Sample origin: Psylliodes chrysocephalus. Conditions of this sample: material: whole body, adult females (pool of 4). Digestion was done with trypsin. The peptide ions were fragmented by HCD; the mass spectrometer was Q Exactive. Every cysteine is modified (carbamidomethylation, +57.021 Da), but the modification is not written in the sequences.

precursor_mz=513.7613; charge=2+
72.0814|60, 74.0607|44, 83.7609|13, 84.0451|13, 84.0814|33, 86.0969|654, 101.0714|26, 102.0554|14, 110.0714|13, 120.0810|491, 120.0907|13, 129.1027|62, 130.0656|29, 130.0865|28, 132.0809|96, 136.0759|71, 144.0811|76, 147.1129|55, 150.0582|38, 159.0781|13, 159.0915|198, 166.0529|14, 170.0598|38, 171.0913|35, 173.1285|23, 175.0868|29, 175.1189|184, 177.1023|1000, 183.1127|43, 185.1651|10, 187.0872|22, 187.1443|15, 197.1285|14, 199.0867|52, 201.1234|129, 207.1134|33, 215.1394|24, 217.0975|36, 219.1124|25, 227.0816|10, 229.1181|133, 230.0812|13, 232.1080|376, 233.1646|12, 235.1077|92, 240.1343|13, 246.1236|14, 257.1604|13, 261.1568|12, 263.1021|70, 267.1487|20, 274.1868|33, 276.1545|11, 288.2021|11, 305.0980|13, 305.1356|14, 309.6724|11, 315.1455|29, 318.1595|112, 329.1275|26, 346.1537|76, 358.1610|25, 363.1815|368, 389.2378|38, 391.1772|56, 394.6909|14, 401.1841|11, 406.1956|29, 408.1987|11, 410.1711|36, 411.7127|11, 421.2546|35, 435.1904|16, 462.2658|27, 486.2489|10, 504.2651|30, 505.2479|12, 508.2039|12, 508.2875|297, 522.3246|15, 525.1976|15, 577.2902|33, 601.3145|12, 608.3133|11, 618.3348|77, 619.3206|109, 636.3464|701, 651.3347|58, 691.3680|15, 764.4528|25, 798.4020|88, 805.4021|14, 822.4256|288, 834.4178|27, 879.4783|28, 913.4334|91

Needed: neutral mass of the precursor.
It is 1025.508 Da, since (m/z − 1.00728) × 2 gives that value.

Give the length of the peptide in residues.
Number of residues: 8.

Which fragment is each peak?
* 147.1129 = y1+ +K
* 276.1545 = y2+ +E
* 389.2378 = y3+ +L
* 504.2651 = y4+ +D
* 651.3347 = y5+ +F
* 798.4020 = y6+ +F
* 913.4334 = y7+ +D
* 229.1181 = b2+ +ID
* 129.1027 = y1-H2O+
* 130.0865 = y1-NH3+
* 201.1234 = a2+
* 505.2479 = precursor-NH3++
* 358.1610 = int DLE
* 410.1711 = int DFF
* 525.1976 = int DFFD
* 84.0451 = imm E-H2O
* 84.0814 = imm K-NH3
* 86.0969 = imm L/I
* 102.0554 = imm E
* 120.0810 = imm F

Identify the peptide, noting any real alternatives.
* IDFFDLEK (99%)